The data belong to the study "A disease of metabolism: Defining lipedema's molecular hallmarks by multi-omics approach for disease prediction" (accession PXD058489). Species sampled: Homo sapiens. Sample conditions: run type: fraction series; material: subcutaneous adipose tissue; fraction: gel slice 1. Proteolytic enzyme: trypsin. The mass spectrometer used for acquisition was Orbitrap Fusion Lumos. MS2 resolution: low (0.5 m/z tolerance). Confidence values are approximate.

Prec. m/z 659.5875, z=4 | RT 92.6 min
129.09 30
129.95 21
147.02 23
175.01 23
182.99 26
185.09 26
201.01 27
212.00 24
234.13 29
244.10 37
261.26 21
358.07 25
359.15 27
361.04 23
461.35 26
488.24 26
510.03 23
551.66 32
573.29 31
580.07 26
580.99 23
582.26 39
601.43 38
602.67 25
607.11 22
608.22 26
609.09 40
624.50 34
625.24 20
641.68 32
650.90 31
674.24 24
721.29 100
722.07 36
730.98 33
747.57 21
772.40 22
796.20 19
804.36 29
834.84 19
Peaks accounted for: [(129.09, "y1-H2O"), (147.02, "y1"), (234.13, "y2 or a2"), (244.10, "b2-H2O"), (358.07, "b6++ or b3-H2O"), (359.15, "b3-NH3"), (601.43, "b5 or b15+++"), (624.50, "y5"), (641.68, "y16+++"), (721.29, "y6"), (730.98, "b12++"), (804.36, "b13++")]
Likeliest peptide: M[+15.9949]NNKPLFLHHVIM[+15.9949]HGIPNFESK, 0.99
PTMs: oxidation on M1 and oxidation on M13
Formula: C119H183N33O31S2
Monoisotopic mass: 2634.3199 Da
Precursor mass error: +0.4 ppm
Backbone bonds with an ion: 6 of 21
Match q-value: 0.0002
Source protein: Tensin-1 (TNS1, Q9HBL0)
Position in protein: 304-325
Protein's organism: Homo sapiens
Precursor neutral mass: 2634.321 Da